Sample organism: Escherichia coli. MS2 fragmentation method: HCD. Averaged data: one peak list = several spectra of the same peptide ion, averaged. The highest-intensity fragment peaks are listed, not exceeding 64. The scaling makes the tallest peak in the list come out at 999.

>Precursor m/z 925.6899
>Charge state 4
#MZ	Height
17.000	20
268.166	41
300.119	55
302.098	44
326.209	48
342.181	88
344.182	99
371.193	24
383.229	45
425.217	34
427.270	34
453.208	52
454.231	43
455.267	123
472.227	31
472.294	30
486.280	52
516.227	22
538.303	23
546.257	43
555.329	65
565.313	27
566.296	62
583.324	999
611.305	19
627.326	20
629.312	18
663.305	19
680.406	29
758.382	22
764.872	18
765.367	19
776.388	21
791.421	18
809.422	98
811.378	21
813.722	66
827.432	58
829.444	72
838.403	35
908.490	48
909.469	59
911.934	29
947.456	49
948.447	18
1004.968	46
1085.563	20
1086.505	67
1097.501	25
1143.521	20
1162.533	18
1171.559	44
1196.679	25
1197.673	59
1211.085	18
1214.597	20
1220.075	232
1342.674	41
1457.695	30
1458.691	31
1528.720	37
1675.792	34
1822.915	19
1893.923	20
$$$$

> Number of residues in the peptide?
Number of residues: 32.

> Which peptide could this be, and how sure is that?
GEDITLFSPSDVPGLYDAFFADQEEFERLYTK (confidence 99%)

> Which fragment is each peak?
y5 at 680.406; y8 at 1085.563; y9 at 1214.597; y10 at 1342.674; y11 at 1457.695; y12²⁺ at 764.872; y13 at 1675.792; y13²⁺ at 838.403; y14 at 1822.915; y14²⁺ at 911.934; y15 at 1893.923; y15²⁺ at 947.456; y16²⁺ at 1004.968; y17²⁺ at 1086.505; y19²⁺ at 1171.559; y20²⁺ at 1220.075; y20³⁺ at 813.722; b3 at 302.098; b5 at 516.227; b6 at 629.312; b7 at 776.388; b11 at 1162.533; b15 at 1528.720; y6-H2O at 791.421; y10-NH3²⁺ at 663.305; y20-H2O²⁺ at 1211.085; b6-H2O at 611.305; b7-H2O at 758.382; internal-PGL at 268.166; internal-PSD at 300.119; internal-PGLYD at 546.257; y12²⁺ M+1 at 765.367; y11 M+1 at 1458.691

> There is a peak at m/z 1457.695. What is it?
Peak at m/z 1457.695, assigned y11: the last 11 residues (DQEEFERLYTK), charge 1+.

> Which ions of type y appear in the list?
y5, y8, y9, y10, y11, y12, y13, y14, y15, y16, y17, y19 and y20.

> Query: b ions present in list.
b3, b5, b6, b7, b11 and b15.